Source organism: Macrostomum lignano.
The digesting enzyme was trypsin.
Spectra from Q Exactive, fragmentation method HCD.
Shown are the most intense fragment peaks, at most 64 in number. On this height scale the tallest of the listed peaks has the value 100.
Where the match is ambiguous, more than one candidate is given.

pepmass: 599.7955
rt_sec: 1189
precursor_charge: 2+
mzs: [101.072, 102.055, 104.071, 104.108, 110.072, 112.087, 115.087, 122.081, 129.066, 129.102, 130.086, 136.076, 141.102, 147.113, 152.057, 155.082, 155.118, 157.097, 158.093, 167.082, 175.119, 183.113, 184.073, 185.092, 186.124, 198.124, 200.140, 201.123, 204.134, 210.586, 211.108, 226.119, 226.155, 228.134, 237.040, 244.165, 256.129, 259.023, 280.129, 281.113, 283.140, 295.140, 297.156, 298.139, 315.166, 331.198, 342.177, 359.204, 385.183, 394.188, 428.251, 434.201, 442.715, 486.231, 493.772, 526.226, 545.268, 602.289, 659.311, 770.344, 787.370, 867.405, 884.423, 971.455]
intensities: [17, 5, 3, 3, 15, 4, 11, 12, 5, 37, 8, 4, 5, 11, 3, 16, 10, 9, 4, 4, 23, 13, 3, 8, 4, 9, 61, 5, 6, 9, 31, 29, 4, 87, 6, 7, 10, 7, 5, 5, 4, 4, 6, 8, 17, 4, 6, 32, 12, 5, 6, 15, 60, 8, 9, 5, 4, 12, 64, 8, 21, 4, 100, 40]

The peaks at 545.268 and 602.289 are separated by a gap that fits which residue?
Measured gap 57.021 versus residue mass 57.021: a match to glycine (G).

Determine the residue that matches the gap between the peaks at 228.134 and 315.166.
The gap comes to 87.032. The residue that fits is serine (S), residue mass 87.032.

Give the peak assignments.
175.119 y1+ +R
359.204 y3+ +PS
545.268 y5+ +GE
602.289 y6+ +G
659.311 y7+ +G
787.370 y8+ +Q
394.188 y8++
884.423 y9+ +P
442.715 y9++
971.455 y10+ +S
486.231 y10++
228.134 b2+ +NL
315.166 b3+ +S
158.093 y1-NH3+
342.177 y3-NH3+
770.344 y8-NH3+
385.183 y8-H2O++
434.201 y9-NH3++
211.108 b2-NH3+
297.156 b3-H2O+
298.139 b3-NH3+
200.140 a2+
157.097 int. SP-CO
167.082 int. SP-H2O
183.113 int. LS-H2O
185.092 int. SP
198.124 int. PQ-CO
201.123 int. LS
226.119 int. PQ
283.140 int. PQG
526.226 int. PQGGGE
101.072 imm(Q)
102.055 imm(E)
112.087 imm(R-NH3)

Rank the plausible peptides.
NLSPQGGGEPSR, probability 99%